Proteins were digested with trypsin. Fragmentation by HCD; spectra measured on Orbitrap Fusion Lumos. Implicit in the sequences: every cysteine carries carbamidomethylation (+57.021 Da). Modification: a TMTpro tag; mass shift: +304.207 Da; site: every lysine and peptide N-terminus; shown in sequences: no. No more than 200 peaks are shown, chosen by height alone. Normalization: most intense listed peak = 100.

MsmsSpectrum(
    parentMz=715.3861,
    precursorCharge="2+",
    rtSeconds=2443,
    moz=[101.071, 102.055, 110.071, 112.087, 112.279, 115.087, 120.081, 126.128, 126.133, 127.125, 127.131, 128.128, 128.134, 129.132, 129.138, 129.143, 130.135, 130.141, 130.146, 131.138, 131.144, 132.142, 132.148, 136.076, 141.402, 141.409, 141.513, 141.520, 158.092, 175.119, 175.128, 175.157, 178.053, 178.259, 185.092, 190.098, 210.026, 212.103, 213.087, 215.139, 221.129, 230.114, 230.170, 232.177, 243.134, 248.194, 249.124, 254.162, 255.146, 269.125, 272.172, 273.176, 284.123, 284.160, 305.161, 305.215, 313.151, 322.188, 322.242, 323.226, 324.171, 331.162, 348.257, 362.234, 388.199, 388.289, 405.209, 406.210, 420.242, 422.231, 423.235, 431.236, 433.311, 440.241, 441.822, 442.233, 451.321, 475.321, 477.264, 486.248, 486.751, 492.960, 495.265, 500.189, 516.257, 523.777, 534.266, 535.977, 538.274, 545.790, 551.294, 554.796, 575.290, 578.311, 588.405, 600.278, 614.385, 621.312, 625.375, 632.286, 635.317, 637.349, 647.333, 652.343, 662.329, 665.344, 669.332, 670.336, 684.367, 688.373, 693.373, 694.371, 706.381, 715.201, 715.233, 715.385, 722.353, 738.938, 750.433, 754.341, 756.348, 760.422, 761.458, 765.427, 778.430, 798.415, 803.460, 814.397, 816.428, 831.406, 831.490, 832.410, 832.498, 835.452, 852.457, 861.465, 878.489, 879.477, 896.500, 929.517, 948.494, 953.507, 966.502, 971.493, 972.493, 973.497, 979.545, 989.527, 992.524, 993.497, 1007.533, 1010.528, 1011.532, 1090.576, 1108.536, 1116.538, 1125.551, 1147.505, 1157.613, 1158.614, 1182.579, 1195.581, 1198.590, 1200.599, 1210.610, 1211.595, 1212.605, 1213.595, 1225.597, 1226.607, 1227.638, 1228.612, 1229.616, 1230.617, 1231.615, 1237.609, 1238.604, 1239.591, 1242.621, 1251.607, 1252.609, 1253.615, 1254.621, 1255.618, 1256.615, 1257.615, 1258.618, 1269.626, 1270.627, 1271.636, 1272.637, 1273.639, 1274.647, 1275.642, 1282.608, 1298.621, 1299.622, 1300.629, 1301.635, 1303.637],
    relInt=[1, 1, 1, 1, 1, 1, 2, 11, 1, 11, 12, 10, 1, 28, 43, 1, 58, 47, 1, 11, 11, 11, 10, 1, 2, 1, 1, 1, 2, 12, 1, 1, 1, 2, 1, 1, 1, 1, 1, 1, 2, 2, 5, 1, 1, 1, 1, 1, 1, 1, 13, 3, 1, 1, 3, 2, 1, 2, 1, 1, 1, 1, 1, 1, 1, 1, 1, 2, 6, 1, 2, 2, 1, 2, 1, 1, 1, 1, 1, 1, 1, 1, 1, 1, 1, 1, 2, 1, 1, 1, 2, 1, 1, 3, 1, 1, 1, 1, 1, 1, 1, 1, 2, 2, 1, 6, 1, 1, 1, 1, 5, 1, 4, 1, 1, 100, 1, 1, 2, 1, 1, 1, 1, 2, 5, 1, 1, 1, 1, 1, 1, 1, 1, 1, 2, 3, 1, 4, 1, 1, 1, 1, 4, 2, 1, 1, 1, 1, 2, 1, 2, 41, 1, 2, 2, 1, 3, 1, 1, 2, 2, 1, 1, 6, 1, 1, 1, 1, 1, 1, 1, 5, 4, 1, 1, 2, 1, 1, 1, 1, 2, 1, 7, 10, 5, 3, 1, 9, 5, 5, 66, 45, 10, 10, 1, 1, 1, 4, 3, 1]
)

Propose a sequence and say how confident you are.
DGTSLTQTFR, probability 99%

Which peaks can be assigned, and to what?
* 715.385 = prec(2+)
* 130.135 = reporter ion
* 130.141 = reporter ion
* 129.138 = reporter ion
* 1010.528 = y9
* 129.132 = reporter ion
* 127.131 = reporter ion
* 175.119 = y1
* 132.142 = reporter ion
* 127.125 = reporter ion
* 131.144 = reporter ion
* 126.128 = reporter ion
* 131.138 = reporter ion
* 128.128 = reporter ion
* 132.148 = reporter ion
* 420.242 = b1
* 665.344 = b4
* 778.430 = b5
* 879.477 = b6
* 706.381 = prec-H2O(2+)
* 305.161 = y2-NH3
* 861.465 = b6-H2O
* 578.311 = b3
* 1007.533 = b7
* 120.081 = Imm-F
* 158.092 = y1-NH3
* 305.215 = tag ion
* 322.188 = y2
* 652.343 = y5
* 852.457 = y7
* 534.266 = y4-NH3
* 765.427 = y6
* 647.333 = b4-H2O
* 992.524 = y9-H2O
* 406.210 = y3-NH3
* 1090.576 = b8-H2O
* 551.294 = y4
* 750.433 = a5
* 423.235 = y3
* 760.422 = b5-H2O
* 1011.532 = y9+i
* 112.087 = Imm-R-NH3
* 128.134 = reporter ion
* 635.317 = y5-NH3
* 953.507 = y8
* 101.071 = Imm-Q
* 130.146 = reporter ion
* 129.143 = reporter ion
* 477.264 = b2
* 637.349 = a4
* 989.527 = b7-H2O
* 331.162 = int TQT
* 993.497 = y9-NH3
* 313.151 = int TQT-H2O
* 126.133 = reporter ion
* 979.545 = a7